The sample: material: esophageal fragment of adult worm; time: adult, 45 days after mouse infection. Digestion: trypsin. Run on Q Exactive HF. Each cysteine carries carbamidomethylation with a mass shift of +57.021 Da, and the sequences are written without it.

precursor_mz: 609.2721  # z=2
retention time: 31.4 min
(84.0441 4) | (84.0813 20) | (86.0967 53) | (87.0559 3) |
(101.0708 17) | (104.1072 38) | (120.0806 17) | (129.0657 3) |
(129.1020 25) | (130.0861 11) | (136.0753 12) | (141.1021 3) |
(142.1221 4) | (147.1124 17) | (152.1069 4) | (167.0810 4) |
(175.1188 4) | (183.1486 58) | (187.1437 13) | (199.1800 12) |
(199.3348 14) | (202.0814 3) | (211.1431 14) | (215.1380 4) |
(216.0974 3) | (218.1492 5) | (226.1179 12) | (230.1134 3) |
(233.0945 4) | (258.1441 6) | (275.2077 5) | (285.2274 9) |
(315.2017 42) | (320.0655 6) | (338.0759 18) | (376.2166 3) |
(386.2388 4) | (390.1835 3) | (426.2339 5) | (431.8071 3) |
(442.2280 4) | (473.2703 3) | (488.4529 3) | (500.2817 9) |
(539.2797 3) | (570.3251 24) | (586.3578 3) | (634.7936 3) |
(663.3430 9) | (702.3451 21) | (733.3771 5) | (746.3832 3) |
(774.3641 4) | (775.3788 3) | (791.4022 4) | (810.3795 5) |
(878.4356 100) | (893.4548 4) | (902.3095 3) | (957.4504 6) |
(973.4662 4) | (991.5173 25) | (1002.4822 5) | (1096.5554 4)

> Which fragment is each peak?
84.04 E-18 immonium; 84.08 K-17 immonium; 86.10 L/I immonium; 120.08 F immonium; 129.10 y1-18; 130.09 y1-17; 147.11 y1; 233.09 a2; 275.21 y2; 586.36 y5-64; 746.38 y6-64; 810.38 y6; 893.45 y7-64; 957.45 y7

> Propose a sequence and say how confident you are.
* EMFCM(ox)IDKK | 0.98
Another precursor seems to contribute: GAPLSQYNAPAK/2 at m/z 608.82, with 129.07 b2; 218.15 y2; 226.12 b3; 315.20 y3; 386.24 y4; 426.23 b5; 500.28 y5; 663.34 y6; 791.40 y7; 878.44 y8; 991.52 y9